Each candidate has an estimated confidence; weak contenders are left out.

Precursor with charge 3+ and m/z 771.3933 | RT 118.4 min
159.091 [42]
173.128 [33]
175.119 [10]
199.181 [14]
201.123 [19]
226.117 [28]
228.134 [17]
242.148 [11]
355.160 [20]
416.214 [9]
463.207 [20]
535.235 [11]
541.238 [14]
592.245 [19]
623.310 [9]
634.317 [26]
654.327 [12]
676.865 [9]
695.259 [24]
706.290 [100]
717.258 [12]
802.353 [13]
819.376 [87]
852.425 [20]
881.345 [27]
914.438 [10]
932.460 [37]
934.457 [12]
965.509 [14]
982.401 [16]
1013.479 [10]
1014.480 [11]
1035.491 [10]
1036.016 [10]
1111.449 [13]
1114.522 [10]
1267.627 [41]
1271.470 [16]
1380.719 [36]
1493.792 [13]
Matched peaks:
y1: 175.12
y4: 463.21
y5: 592.25
y6: 706.29
y7: 819.38
y8: 932.46
b4: 416.21
b11: 1267.63
b11++: 634.32
b12: 1380.72
b13: 1493.79
y7-NH3: 802.35
internal-QV: 228.13
Peptide candidates: {"STQVPHFLLEDLLLNEC[+57.0215]GAR": 0.90}
PTMs: carbamidomethylation on C17
Calculated monoisotopic mass: 2311.1631 Da
Intensity explained: 49%
Backbone bonds with an ion: 8 of 19
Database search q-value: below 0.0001
Protein match: ATP-dependent RNA helicase DHX29 (DHX29, A0A061IH80)
Location: 601-620
Species: Cricetulus griseus
Precursor neutral mass: 2311.158 Da
Residues the ladder does not order: S1-V4, P5-D11, C17-A19
Probably co-isolated: SLPQEWLWC[+57.0215]ETWC[+57.0215]DDASK, charge 3, m/z 770.99; its peaks: b2 201.12, y5 535.24, y6 695.26, y7 881.35, y10 1271.47

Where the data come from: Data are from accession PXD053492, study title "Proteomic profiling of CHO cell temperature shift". Sample species: Cricetulus griseus. The sample was digested using trypsin. Instrument and fragmentation method: Orbitrap Eclipse, HCD.